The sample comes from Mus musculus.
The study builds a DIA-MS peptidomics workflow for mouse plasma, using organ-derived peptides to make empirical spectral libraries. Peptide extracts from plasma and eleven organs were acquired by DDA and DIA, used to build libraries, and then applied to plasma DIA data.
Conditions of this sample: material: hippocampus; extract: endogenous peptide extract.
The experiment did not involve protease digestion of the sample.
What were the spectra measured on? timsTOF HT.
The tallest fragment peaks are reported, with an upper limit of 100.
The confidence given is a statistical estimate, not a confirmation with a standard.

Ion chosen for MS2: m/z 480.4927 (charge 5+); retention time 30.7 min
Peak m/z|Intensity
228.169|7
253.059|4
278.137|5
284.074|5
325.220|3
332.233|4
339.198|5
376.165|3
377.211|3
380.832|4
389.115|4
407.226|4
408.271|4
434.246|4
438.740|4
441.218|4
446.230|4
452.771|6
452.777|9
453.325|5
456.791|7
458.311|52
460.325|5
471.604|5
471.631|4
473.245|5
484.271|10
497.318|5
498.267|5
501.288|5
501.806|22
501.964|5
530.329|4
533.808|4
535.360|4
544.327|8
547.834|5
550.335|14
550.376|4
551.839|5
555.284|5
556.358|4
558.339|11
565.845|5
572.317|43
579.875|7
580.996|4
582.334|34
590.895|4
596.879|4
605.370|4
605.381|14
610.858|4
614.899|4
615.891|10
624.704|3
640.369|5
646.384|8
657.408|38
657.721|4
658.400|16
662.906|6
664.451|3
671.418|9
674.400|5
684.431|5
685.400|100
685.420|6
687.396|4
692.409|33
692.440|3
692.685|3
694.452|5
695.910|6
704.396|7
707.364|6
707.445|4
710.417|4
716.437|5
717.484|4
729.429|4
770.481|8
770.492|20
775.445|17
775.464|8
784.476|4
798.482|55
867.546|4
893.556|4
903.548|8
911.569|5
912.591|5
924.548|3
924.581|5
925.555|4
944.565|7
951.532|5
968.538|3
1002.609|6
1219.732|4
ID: VIVTRSGAILPKPVKM[+15.9949]SFGLLR
Confidence: 90%
Alternatives: n/a
PTMs: oxidation on M16 | Matched intensity: 29% | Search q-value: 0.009 | From protein: Essential MCU regulator, mitochondrial (Smdt1, Q9DB10) | Residues the ladder does not order: V1-I2, V3-A8, I9-P11, K15-M16, G19-R22
Ion assignments: 458.31 -> y4+ | 484.27 -> y8++ | 497.32 -> b10-NH3++ | 501.81 -> y9-CH4SO++ | 533.81 -> y9++ | 550.34 -> y10-CH4SO++ | 582.33 -> y10++ | 605.38 -> y5+ | 646.38 -> y11++ | 658.40 -> b13-NH3++ | 674.40 -> y6-H2O+ | 692.41 -> y6+ | 707.45 -> b14-H2O++ | 729.43 -> y20+++ | 775.45 -> y7-CH4SO+ | 784.48 -> b8+ | 903.55 -> y8-CH4SO+ | 1002.61 -> y9-CH4SO+